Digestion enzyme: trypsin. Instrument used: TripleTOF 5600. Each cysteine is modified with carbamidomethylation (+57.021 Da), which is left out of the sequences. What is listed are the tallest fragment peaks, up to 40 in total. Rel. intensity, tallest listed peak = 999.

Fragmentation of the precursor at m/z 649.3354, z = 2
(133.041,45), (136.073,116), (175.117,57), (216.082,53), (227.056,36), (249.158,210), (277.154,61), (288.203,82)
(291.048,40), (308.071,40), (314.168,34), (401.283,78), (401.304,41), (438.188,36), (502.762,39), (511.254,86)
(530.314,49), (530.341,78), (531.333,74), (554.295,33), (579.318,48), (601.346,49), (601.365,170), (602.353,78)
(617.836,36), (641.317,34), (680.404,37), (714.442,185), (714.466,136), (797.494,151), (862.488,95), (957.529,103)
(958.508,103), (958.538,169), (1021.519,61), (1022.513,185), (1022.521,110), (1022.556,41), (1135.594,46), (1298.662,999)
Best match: YLCM(ox)LAEILR
Confidence: near certain, 99%
Modifications: oxidation on M4; Precursor error: -0.6 ppm; Cleavages seen: 7 of 9; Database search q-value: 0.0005; Neutral mass: 1296.656 Da; Order not shown by the fragments: Y1-L2, C3-M4
Peak labels: imm(C(cam)) at 133.041, imm(Y) at 136.073, y1 at 175.117, a2 at 249.158, b2 at 277.154, y2 at 288.203, internal-LAE at 314.168, y3 at 401.283, y8-17^2 at 502.762, y8^2 at 511.254, y4 at 530.341, y5 at 601.365, y6 at 714.442, y7-64 at 797.494, y8-64 at 957.529, y8 at 1021.519